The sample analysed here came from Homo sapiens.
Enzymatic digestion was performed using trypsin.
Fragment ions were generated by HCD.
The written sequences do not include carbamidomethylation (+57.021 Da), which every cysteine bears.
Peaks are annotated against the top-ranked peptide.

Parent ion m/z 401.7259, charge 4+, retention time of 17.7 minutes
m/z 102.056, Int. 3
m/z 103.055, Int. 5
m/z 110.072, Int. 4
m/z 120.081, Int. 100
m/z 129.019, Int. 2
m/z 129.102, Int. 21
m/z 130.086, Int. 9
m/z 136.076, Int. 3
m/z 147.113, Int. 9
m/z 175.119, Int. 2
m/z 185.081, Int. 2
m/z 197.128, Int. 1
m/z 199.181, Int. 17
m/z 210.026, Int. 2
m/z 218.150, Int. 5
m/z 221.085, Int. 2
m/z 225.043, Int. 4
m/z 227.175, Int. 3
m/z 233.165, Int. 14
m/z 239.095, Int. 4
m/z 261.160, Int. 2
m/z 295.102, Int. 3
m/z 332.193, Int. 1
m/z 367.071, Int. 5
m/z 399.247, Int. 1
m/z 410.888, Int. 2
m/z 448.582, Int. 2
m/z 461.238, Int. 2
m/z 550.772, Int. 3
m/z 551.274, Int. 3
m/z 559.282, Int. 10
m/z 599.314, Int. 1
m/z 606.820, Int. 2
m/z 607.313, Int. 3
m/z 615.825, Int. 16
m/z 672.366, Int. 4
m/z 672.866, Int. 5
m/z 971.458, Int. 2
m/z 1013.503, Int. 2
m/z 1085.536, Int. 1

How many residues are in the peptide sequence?
13 residues long.

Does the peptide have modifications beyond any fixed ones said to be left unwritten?
Negative.

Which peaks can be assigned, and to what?
102.056 [immonium E]; 120.081 [immonium F]; 129.102 [y1-H2O]; 130.086 [y1-NH3]; 147.113 [y1]; 199.181 [internal LL-CO]; 218.150 [y2]; 227.175 [internal LL]; 233.165 [a2]; 261.160 [b2]; 332.193 [y3]; 399.247 [internal NRK]; 410.888 [y10+++]; 448.582 [y11+++]; 461.238 [y4]; 550.772 [y9-NH3++]; 551.274 [y9-NH3++ isotope]; 559.282 [y9++]; 606.820 [y10-H2O++]; 607.313 [y10-NH3++]; 615.825 [y10++]; 672.366 [y11++]; 672.866 [y11++ isotope]

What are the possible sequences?
- FLLINRKEEENAK, probability 0.99

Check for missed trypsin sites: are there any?
After R6 and K7; 2 in total.

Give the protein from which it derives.
Solute carrier family 2, facilitated glucose transporter member 3 (SLC2A3, P11169), residues 211 to 223.

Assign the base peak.
m/z 120.081 is assigned as immonium F, that is, the immonium ion of phenylalanine.

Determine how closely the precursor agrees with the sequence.
Error in ppm: +1.0 (calculated m/z 401.7255).